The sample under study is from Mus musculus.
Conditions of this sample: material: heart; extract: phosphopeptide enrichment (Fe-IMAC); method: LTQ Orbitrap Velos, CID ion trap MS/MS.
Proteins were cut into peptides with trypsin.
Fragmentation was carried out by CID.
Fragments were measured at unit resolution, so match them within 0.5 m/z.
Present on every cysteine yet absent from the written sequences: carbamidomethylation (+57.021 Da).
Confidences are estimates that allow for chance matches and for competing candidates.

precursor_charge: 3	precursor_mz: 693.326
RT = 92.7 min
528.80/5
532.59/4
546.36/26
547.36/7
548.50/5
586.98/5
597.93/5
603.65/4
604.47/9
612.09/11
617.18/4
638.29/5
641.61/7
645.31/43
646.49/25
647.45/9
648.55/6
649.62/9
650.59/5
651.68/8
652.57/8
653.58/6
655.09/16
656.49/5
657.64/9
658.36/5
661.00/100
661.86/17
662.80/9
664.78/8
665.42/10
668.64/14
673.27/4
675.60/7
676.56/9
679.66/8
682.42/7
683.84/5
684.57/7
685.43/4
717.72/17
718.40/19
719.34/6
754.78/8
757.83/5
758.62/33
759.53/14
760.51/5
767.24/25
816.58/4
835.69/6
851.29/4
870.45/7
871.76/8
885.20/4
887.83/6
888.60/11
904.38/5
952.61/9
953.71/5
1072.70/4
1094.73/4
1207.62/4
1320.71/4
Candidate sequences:
1) KFS[+79.9663]AACNFSNILVNQER - 0.55
2) KFSAACNFS[+79.9663]NILVNQER - 0.45
The peaks do not settle the modification site.
What each peak is for the first candidate:
546.36 → y4
645.31 → y5
758.62 → y6
871.76 → y7
1072.70 → y9
1207.62 → b10
604.47 → b10++
1320.71 → b11
717.72 → b12++
767.24 → b13++
952.61 → b16++
612.09 → b11-H3PO4++
668.64 → b12-H3PO4++
661.00 → precursor-H3PO4+++
759.53 → y6 13C